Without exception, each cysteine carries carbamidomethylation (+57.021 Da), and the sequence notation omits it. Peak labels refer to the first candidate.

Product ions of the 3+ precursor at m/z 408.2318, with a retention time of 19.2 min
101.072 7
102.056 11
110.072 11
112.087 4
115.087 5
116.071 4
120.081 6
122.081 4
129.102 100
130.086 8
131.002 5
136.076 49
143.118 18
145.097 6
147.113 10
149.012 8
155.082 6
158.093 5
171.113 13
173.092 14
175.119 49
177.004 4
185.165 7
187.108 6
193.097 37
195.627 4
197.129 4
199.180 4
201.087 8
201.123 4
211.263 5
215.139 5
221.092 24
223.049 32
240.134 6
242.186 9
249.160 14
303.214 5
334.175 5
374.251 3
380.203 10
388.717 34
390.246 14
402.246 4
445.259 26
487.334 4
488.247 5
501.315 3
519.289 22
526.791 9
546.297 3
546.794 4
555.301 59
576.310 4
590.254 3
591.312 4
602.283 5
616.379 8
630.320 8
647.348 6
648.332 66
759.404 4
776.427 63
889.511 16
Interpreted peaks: y5 (648.332) | y6 (776.427) | y9²⁺ (555.301) | imm Y (136.076) | y1 (175.119) | int GY-CO (193.097) | y6²⁺ (388.717) | y7²⁺ (445.259) | int GY (221.092) | y4 (519.289) | a2 (143.118) | y7 (889.511) | y3 (390.246) | b2 (171.113) | imm E (102.056) | y6-NH3²⁺ (380.203) | y8²⁺ (526.791) | int IK (242.186) | y5-H2O (630.320) | b3 (334.175) | y2 (303.214) | y1-NH3 (158.093) | imm R-NH3 (112.087) | y3²⁺ (195.627) | y9-NH3²⁺ (546.794) | y6-NH3 (759.404) | y9-H2O²⁺ (546.297)
Top hit: IGYIKEESKR (prob. 99%)
Modified residues: none
Matched intensity: 63%
Neutral mass: 1221.674 Da
Residues whose order the peaks leave open: none

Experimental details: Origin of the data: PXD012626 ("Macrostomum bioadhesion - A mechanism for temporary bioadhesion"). Species sampled: Macrostomum lignano. The sample: strain: DV1. Digestion was done with trypsin. Data were collected with HCD fragmentation on Q Exactive.